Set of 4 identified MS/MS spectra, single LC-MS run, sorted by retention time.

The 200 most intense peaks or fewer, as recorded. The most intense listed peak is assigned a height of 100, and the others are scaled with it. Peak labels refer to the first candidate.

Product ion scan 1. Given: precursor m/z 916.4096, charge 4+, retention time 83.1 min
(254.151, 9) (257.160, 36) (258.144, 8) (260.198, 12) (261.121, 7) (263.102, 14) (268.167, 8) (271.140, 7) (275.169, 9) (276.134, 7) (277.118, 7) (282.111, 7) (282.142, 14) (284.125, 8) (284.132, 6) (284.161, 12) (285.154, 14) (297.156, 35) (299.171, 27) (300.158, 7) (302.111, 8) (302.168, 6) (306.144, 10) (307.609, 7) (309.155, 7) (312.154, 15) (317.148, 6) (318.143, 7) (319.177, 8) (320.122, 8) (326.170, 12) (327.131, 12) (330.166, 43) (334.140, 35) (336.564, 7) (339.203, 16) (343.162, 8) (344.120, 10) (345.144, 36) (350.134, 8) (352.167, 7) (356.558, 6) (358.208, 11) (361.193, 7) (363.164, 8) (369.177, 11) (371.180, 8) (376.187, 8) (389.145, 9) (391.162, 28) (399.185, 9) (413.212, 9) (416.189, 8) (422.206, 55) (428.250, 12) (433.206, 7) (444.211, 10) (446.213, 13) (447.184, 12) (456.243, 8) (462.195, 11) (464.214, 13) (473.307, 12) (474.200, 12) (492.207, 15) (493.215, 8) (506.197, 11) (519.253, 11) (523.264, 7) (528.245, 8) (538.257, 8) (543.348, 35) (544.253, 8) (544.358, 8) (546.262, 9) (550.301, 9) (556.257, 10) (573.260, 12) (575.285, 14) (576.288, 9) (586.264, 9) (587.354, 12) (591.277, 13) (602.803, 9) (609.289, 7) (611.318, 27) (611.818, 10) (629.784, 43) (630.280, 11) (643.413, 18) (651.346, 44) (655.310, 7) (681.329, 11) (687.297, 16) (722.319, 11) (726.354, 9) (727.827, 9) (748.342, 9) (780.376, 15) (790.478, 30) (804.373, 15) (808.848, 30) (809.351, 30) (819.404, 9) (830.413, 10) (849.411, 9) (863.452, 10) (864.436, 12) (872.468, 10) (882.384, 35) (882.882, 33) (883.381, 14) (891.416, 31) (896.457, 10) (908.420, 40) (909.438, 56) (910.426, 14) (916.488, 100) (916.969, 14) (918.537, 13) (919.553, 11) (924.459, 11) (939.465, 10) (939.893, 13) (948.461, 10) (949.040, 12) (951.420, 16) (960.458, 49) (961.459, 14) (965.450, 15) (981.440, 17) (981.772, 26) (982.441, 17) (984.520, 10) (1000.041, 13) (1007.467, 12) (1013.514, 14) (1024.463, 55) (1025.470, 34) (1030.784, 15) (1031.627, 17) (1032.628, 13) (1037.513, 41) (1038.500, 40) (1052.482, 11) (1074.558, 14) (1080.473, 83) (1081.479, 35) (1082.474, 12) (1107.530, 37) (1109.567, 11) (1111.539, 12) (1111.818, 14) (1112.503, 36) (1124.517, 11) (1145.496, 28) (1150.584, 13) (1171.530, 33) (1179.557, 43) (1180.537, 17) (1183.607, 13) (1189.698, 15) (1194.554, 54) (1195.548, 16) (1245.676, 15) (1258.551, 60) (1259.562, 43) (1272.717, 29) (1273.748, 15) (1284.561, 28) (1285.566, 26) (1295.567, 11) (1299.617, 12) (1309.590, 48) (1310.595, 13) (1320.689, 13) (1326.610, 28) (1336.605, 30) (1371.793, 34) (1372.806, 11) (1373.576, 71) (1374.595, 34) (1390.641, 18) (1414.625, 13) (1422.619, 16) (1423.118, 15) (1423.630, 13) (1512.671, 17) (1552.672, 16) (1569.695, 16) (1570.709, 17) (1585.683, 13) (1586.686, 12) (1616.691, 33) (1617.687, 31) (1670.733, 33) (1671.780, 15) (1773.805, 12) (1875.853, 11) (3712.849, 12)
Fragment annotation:
  257.160 y(2)-H2O
  258.144 y(2)-NH3
  275.169 y(2)
  302.168 a(3)
  312.154 b(3)-H2O
  320.122 GDF internal
  330.166 b(3)
  334.140 GEF internal
  350.134 DSF internal
  358.208 y(3)-CH4SO
  369.177 b(4)-H2O
  376.187 EFV internal
  389.145 WDS internal
  391.162 GGEF internal
  422.206 y(3)
  433.206 GEFV internal
  444.211 b(5)
  446.213 y(7)-H2O^2
  550.301 y(4)
  573.260 b(6)
  586.264 y(9)^2
  587.354 y(5)-CH4SO
  629.784 y(10)^2
  651.346 y(5)
  687.297 y(11)^2
  808.848 y(13)^2
  809.351 y(13)^2 13C
  882.384 y(14)^2
  882.882 y(14)^2 13C
  883.381 y(14)^2 13C2
  891.416 y(7)-H2O
  909.438 y(7)
  939.893 y(15)^2
  960.458 y(8)-CH4SO
  961.459 y(8)-CH4SO 13C
  981.440 y(24)^3
  981.772 y(24)^3 13C
  1024.463 y(8)
  1025.470 y(8) 13C
  1107.530 y(9)-CH4SO
  1171.530 y(9)
  1258.551 y(10)
  1259.562 y(10) 13C
  1309.590 y(11)-CH4SO
  1310.595 y(11)-CH4SO 13C
  1373.576 y(11)
  1390.641 b(13)-H2O
  1616.691 y(13)
  1617.687 y(13) 13C
  1670.733 b(15)
  1773.805 y(30)^2
Ranking: {"DITGGEFVGDFRNDFIDFGWDSFDEETKM[Oxidation]QK picked at isotope +1": 0.90, "DITGGEFVGDFRN[Deamidated]DFIDFGWDSFDEETKM[Oxidation]QK": 0.05}
Deamidation and a 13C precursor both add about 1 Da.
Modified residues: oxidation on M29 | Formula: C163H229N39O56S | Theoretical neutral mass: 3660.5991 Da | Share of listed intensity explained: 37%

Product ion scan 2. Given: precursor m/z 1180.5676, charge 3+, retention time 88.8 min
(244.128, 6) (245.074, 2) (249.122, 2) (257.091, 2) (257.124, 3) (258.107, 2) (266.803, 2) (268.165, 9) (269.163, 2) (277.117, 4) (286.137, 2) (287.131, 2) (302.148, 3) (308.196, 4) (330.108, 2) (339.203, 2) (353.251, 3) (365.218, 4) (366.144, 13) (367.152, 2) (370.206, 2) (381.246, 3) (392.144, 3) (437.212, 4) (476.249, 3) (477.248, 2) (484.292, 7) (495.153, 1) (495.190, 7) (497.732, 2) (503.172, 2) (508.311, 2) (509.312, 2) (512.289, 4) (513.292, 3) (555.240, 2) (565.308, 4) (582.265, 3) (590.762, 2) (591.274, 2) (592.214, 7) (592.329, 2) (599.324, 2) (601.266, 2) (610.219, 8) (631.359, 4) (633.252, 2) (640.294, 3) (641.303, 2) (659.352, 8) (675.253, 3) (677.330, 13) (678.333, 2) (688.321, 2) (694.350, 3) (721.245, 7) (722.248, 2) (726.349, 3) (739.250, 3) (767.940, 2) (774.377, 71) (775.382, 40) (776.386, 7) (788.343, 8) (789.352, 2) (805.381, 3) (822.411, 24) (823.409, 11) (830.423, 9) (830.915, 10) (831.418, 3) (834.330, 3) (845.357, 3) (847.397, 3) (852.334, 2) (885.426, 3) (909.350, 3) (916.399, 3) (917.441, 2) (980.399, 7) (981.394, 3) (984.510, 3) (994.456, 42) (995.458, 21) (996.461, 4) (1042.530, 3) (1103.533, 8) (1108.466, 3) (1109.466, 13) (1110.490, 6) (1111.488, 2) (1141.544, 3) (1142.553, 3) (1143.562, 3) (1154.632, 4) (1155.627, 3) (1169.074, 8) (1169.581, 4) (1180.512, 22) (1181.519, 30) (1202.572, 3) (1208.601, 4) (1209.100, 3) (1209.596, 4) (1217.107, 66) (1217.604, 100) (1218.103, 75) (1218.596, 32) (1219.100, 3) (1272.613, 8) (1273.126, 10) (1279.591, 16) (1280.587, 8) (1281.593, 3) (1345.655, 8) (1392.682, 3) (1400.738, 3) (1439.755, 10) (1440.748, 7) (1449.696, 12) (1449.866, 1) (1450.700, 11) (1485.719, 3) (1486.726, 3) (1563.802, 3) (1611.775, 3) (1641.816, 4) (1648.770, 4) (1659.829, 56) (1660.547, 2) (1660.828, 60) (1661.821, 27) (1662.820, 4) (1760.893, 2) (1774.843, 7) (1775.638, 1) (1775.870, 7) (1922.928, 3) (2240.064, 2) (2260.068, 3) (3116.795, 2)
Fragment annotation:
  249.122 FE-CO internal
  257.124 GAQ internal
  258.107 QE internal
  268.165 PLG internal
  277.117 FE internal
  286.137 VAD internal
  302.148 b(3)-CH4SO
  308.196 PPL internal
  365.218 PPLG internal
  366.144 b(3)
  367.152 b(3) 13C
  370.206 LGAQ internal
  381.246 PLGL internal
  437.212 y(3)
  495.190 b(4)
  497.732 y(8)^2
  512.289 PPLGF internal
  513.292 PPLGF internal 13C
  555.240 y(9)^2
  565.308 y(4)
  590.762 y(10)^2
  592.214 b(5)-NH3
  640.294 y(11)^2
  659.352 PPLGFF internal
  677.330 y(5)-NH3
  678.333 y(5)-NH3 13C
  688.321 y(12)-NH3^2
  694.350 y(5)
  721.245 b(6)-NH3
  722.248 b(6)-NH3 13C
  805.381 y(6)-NH3
  822.411 y(6)
  823.409 y(6) 13C
  830.423 y(15)^2
  834.330 b(7)-NH3
  994.456 y(8)
  995.458 y(8) 13C
  996.461 y(8) 13C2
  1208.601 y(22)-NH3^2
  1209.100 y(22)-NH3^2 13C
  1209.596 y(22)-NH3^2 13C2
  1217.107 y(22)^2
  1217.604 y(22)^2 13C
  1218.103 y(22)^2 13C2
  1218.596 y(22)^2 13C3
  1272.613 y(23)-NH3^2
  1279.591 y(11)
  1280.587 y(11) 13C
  1281.593 y(11) 13C2
  1392.682 y(12)
  1449.696 y(13)
  1450.700 y(13) 13C
  1641.816 y(15)-H2O
  1659.829 y(15)
  1660.828 y(15) 13C
  1661.821 y(15) 13C2
  1662.820 y(15) 13C3
  1774.843 y(16)
Ranking: {"M[Oxidation]AFENELGAQPPLGFFDPLGLVADGDQEKFDR": 0.90}
Modified residues: oxidation on M1 | Formula: C159H235N39O51S | Theoretical neutral mass: 3538.6715 Da | Precursor mass error: +2.7 ppm | Share of listed intensity explained: 62% | Peptide ends: one end was not made by the enzyme

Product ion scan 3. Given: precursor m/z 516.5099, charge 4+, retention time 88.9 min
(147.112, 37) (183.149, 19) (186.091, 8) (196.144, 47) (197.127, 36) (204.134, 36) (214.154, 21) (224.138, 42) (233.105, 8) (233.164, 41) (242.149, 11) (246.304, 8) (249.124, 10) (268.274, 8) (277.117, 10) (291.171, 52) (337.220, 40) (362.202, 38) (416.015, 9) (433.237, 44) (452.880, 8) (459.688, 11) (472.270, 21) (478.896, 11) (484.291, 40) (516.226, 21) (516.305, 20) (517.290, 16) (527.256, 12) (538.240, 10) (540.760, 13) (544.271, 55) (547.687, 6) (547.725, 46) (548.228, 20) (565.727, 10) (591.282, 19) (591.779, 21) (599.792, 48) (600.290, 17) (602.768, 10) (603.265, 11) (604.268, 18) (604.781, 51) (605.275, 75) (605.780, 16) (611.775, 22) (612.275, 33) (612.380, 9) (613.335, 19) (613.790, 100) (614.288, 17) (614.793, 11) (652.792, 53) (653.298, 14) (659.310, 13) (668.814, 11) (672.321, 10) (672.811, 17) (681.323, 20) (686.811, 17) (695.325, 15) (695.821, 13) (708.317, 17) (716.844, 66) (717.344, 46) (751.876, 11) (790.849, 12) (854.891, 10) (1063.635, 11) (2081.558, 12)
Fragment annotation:
  147.112 y(1)
  204.134 y(2)
  214.154 a(2)
  224.138 b(2)-H2O
  242.149 b(2)
  291.171 y(3)
  337.220 b(3)-H2O
  362.202 y(4)
  433.237 y(5)
  484.291 b(4)-H2O
  538.240 y(10)^2
  544.271 y(6)-NH3
  602.768 y(11)-H2O^2
  603.265 y(11)-NH3^2
  611.775 y(11)^2
  613.335 b(5)-H2O
  659.310 y(12)-H2O^2
  708.317 y(13)-NH3^2
  716.844 y(13)^2
  717.344 y(13)^2 13C
  854.891 y(15)^2
Ranking: {"QILFEPLFAEYIQAASGK with a calcium ion in place of two protons (+37.947 Da); the site is not settled": 0.90}
Protein match: Photosystem I P700 chlorophyll a apoprotein A2 (psaB, A0T0M7) | Taxon: Phaeodactylum tricornutum

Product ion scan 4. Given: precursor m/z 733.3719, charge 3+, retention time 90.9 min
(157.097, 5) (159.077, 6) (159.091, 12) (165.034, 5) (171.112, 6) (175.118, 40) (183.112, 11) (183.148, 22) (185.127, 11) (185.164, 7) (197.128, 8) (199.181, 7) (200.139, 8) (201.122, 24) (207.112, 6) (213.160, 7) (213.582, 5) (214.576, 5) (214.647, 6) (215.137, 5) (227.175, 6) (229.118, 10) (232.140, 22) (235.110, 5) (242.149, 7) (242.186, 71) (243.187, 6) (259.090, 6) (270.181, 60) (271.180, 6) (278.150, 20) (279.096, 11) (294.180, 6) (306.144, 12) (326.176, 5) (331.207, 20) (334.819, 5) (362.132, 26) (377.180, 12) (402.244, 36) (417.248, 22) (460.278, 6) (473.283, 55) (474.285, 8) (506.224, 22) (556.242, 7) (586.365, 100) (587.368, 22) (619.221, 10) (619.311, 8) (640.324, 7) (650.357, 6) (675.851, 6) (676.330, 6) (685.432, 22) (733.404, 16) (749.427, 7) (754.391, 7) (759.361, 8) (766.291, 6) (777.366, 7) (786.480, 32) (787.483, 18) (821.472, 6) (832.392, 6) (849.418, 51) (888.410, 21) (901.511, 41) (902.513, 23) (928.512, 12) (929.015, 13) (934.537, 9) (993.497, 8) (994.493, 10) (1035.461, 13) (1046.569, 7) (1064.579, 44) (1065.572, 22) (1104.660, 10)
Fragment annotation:
  157.097 b(1)
  159.077 GT internal
  171.112 AV internal
  175.118 y(1)
  183.112 TV-H2O internal
  185.127 LA internal
  185.164 VL-CO internal
  201.122 TV internal
  213.160 VL internal
  229.118 EV internal
  232.140 y(2)
  242.149 AAV internal
  242.186 a(2)
  243.187 a(2) 13C
  259.090 EE internal
  270.181 b(2)
  279.096 YD internal
  331.207 y(3)
  402.244 y(4)
  417.248 b(3)
  473.283 y(5)
  474.285 y(5) 13C
  586.365 y(6)
  587.368 y(6) 13C
  619.311 b(5)
  676.330 b(6)
  685.432 y(7)
  759.361 b(7)-H2O
  777.366 b(7)
  786.480 y(8)
  787.483 y(8) 13C
  888.410 b(8)-H2O
  901.511 y(9)
  902.513 y(9) 13C
  1035.461 b(9)
  1046.569 y(10)-H2O
  1064.579 y(10)
Ranking: {"[Carbamidomethyl]-VLFSDGTEEVYDTVLAAVGR": 0.85, "something else": 0.15}
Modified residues: carbamidomethylation on the N-terminus | Formula: C97H152N24O34 | Theoretical neutral mass: 2197.0903 Da | Precursor mass error: +1.6 ppm | Share of listed intensity explained: 65% | Protein match: thioredoxin-disulfide reductase (NADPH) (PHATRDRAFT_51055, B7G326) | Taxon: Phaeodactylum tricornutum

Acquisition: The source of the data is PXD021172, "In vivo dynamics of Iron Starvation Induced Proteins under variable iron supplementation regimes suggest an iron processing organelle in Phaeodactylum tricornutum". Sample species: Phaeodactylum tricornutum. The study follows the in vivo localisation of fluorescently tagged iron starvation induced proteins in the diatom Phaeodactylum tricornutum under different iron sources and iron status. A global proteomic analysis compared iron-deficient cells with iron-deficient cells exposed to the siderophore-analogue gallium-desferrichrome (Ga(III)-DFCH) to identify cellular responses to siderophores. The protein sample was treated with trypsin for digestion. Source instrument: Q Exactive Plus.